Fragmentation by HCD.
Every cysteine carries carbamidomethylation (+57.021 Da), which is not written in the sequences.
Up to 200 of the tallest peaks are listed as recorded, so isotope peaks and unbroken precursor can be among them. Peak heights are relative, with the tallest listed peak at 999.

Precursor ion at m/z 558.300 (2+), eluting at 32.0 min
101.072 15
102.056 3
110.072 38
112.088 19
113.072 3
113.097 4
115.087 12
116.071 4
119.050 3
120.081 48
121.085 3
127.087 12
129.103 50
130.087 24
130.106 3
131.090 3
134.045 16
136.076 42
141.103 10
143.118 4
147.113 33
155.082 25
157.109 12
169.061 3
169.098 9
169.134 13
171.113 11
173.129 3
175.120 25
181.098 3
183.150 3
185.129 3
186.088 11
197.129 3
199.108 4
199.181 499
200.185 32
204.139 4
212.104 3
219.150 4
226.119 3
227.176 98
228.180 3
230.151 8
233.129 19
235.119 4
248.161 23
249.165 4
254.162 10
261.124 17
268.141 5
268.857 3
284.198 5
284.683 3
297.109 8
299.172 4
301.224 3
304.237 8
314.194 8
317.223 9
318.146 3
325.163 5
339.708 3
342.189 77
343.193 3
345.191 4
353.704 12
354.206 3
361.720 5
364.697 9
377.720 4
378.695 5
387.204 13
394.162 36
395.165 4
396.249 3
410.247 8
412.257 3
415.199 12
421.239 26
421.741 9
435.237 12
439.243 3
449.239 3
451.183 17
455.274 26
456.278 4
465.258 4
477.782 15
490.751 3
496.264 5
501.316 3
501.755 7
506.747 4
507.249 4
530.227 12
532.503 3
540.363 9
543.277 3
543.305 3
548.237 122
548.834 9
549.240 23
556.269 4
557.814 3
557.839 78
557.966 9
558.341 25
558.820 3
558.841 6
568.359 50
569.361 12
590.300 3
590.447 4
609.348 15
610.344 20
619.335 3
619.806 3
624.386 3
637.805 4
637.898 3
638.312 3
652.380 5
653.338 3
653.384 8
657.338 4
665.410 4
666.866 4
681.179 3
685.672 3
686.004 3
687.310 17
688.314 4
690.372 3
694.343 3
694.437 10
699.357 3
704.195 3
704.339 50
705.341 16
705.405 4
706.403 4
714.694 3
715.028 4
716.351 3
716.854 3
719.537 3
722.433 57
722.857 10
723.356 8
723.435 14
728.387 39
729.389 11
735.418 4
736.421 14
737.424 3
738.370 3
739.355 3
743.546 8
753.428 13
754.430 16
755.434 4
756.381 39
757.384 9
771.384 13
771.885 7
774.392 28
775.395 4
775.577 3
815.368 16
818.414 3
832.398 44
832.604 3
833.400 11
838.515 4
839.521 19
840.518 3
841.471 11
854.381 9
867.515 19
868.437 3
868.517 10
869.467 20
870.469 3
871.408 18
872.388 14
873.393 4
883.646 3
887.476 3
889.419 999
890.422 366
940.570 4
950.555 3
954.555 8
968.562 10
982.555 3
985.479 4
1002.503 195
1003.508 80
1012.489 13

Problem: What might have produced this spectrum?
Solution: LLGQRPGPYD
Assignment confidence: 99%

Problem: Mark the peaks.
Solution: imm(Q) at 101.072 | imm(R-NH3) at 112.088 | internal PG-CO at 127.087 | y1 at 134.045 | imm(Y) at 136.076 | internal LG-CO at 143.118 | internal PG at 155.082 | internal LG at 171.113 | internal GQ at 186.088 | a2 at 199.181 | a2 13C at 200.185 | b2 at 227.176 | b2 13C at 228.180 | internal PY-CO at 233.129 | internal RP at 254.162 | internal PY at 261.124 | b3 at 284.198 | b5++ at 284.683 | y2 at 297.109 | internal LGQ at 299.172 | internal GPY at 318.146 | internal GQR at 342.189 | internal GQR 13C at 343.193 | b7++ at 361.720 | y3 at 394.162 | y3 13C at 395.165 | b8++ at 410.247 | b4 at 412.257 | internal PGPY at 415.199 | internal GQRP at 439.243 | y4 at 451.183 | internal LGQR at 455.274 | internal LGQR 13C at 456.278 | y9++ at 501.755 | y5-H2O at 530.227 | a5 at 540.363 | y5 at 548.237 | y5 13C at 549.240 | b5 at 568.359 | b5 13C at 569.361 | b6 at 665.410 | y6-NH3 at 687.310 | y6-NH3 13C at 688.314 | a7 at 694.437 | y6 at 704.339 | y6 13C at 705.341 | b7-NH3 at 705.405 | b7 at 722.433 | b7 13C at 723.435 | y7-NH3 at 815.368 | y7 at 832.398 | y7 13C at 833.400 | y8-H2O at 871.408 | y8-NH3 at 872.388 | y8-NH3 13C at 873.393 | y8 at 889.419 | y8 13C at 890.422 | a9 at 954.555 | b9 at 982.555 | y9-NH3 at 985.479 | y9 at 1002.503 | y9 13C at 1003.508